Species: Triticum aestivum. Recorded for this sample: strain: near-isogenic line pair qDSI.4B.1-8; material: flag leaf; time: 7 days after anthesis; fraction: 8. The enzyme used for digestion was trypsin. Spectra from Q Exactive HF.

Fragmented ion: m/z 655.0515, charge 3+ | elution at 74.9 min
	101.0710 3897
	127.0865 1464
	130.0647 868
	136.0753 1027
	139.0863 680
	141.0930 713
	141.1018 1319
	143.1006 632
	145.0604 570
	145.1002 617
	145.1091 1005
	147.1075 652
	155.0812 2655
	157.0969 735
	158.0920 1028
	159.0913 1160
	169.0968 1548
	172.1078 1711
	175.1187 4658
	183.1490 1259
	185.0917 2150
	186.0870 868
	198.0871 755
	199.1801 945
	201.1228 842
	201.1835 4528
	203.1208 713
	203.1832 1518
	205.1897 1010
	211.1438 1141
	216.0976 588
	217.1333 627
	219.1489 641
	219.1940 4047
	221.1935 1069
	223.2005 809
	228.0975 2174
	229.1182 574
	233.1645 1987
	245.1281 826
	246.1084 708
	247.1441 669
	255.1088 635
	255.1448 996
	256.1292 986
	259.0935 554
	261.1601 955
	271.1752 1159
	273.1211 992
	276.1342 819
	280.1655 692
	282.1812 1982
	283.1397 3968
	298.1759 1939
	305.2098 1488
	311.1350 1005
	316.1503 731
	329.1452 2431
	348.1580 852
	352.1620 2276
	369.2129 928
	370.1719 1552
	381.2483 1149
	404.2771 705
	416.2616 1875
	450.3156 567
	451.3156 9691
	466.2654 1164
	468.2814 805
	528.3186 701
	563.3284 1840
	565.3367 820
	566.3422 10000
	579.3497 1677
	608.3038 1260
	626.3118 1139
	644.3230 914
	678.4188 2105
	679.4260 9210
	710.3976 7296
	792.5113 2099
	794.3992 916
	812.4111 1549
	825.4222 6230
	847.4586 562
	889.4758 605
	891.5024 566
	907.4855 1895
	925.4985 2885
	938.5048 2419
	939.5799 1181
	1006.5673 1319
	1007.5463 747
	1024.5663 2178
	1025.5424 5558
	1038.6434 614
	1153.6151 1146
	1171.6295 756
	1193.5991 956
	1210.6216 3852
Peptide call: SGTTPLSPAIVFILDK[+304.2054]
Posterior probability: 0.99
Could also be: none
PTMs: an iTRAQ 8-plex tag on K16 | Molecular formula: C84[13C]7H151N20[15N]O26 | Monoisotopic mass: 1962.1344 Da | Share of listed intensity explained: 38% | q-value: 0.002 | Observed mass: 1962.133 Da
Marked peaks: 451.32 y1, 566.34 y2, 679.43 y3, 792.51 y4, 939.58 y5, 1038.64 y6, 145.06 b2, 246.11 b3, 644.32 b7, 812.41 b9, 925.50 b10, 1024.57 b11, 1171.63 b12, 228.10 b3-H2O, 329.15 b4-H2O, 626.31 b7-H2O, 794.40 b9-H2O, 907.49 b10-H2O, 1006.57 b11-H2O, 1153.62 b12-H2O, 256.13 int(SPA), 280.17 int(PLS-H2O), 282.18 int(PAI), 298.18 int(PLS), 369.21 int(LSPA), 381.25 int(PAIV), 466.27 int(PLSPA), 528.32 int(PAIVF), 579.35 int(PLSPAI), 305.21 whole tag